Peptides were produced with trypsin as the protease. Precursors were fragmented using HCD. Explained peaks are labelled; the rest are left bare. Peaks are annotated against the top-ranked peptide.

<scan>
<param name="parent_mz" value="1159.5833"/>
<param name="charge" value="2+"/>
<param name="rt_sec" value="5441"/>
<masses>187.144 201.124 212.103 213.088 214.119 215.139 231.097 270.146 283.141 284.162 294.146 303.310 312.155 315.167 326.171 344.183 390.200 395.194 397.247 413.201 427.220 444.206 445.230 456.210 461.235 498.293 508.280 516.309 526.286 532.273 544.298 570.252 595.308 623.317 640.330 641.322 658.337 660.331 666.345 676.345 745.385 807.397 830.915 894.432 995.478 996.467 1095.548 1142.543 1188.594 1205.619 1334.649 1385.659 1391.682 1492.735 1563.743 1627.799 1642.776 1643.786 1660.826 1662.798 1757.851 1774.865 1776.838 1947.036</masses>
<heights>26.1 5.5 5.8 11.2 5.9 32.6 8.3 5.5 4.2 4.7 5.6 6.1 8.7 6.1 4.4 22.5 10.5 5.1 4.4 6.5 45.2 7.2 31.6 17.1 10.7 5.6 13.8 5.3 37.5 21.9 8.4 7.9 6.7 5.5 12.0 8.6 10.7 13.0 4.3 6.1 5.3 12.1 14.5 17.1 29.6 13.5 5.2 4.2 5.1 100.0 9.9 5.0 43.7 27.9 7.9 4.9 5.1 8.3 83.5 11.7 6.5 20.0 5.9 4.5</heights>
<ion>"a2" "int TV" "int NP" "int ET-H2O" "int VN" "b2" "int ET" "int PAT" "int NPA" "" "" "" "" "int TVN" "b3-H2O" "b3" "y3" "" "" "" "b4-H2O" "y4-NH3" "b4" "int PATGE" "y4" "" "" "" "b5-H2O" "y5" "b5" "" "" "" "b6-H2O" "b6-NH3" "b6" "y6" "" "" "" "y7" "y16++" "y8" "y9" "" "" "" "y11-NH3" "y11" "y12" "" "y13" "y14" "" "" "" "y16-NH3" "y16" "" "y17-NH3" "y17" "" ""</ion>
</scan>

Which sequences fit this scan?
1) TIETVNPATGEPITSFQAANEK	0.99

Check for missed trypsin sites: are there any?
There are none.